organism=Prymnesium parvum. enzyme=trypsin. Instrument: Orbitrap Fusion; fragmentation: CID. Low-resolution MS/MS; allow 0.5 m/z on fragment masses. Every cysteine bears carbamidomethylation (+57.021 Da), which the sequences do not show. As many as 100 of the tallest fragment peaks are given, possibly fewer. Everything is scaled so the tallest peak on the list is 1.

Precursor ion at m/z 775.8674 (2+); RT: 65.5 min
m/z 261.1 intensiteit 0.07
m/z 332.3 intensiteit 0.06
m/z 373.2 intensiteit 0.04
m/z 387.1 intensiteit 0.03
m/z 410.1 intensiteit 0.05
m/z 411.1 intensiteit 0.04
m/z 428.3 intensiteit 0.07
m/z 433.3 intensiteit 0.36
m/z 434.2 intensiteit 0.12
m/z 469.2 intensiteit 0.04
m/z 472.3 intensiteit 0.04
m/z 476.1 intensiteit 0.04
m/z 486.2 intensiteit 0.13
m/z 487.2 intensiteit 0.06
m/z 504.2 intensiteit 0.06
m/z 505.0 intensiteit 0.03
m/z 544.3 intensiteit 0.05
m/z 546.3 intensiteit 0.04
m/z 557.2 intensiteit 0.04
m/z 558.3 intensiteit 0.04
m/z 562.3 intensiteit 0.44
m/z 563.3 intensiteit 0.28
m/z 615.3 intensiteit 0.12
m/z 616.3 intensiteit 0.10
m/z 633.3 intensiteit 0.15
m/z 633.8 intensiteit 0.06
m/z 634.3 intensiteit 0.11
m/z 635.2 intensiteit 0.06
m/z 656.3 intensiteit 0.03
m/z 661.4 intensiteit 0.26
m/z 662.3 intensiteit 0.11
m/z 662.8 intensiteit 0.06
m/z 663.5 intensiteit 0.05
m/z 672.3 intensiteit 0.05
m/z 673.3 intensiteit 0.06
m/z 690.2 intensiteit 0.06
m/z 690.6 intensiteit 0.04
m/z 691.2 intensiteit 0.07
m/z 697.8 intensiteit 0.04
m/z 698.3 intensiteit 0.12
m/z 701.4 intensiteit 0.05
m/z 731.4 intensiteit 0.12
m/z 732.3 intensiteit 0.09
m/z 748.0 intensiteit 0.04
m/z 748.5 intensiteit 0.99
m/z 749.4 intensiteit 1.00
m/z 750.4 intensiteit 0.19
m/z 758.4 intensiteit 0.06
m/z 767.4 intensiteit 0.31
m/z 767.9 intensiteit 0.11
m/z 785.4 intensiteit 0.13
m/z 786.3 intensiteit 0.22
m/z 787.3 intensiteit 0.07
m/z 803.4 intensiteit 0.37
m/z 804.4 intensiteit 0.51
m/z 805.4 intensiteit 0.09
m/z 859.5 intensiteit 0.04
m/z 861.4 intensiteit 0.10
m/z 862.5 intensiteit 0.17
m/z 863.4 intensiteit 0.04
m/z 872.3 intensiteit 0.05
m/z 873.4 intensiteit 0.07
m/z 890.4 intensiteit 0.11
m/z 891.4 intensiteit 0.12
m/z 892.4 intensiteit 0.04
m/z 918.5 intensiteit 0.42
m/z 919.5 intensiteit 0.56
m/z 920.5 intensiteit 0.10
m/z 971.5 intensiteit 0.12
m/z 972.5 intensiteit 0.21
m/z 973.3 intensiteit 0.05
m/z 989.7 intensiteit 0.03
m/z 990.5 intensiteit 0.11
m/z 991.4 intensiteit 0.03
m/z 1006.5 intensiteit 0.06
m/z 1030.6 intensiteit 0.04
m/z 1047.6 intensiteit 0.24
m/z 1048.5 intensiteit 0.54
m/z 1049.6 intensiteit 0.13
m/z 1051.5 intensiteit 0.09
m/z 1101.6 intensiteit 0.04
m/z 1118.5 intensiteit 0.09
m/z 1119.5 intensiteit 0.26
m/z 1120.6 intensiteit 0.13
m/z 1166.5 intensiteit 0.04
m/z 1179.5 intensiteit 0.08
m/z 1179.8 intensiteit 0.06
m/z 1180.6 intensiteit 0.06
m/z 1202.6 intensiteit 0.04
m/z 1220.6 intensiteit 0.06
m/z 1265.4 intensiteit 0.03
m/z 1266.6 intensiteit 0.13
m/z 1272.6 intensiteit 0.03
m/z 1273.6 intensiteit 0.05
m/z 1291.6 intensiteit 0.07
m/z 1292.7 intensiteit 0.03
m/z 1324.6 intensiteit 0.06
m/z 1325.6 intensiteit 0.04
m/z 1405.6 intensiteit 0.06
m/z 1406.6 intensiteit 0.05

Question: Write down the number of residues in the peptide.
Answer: It contains 15 residues.

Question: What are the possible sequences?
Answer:
* GVESMEGISVETANK: secure, 99%

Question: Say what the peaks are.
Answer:
748.5,y7+
562.3,y5+
918.5,y9+
803.4,b8+
433.3,y4+
661.4,y6+
1047.6,y10+
633.3,b6+
785.4,b8-H2O+
486.2,b5-H2O+
971.5,b10-H2O+
615.3,b6-H2O+
731.4,y7-NH3+
434.2,y4+ M+1
890.4,b9+
662.3,y6+ M+1
861.4,y8+
1118.5,b11+
261.1,y2+
504.2,b5+
332.3,y3+
872.3,b9-H2O+
672.3,b7-H2O+
544.3,y5-H2O+
373.2,b4+
1030.6,y10-NH3+
1272.6,b13-H2O+
989.7,b10+

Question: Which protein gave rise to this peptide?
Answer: Uncharacterized protein (AB1Y20_000587, A0AB34K9H1), residues 30 to 44.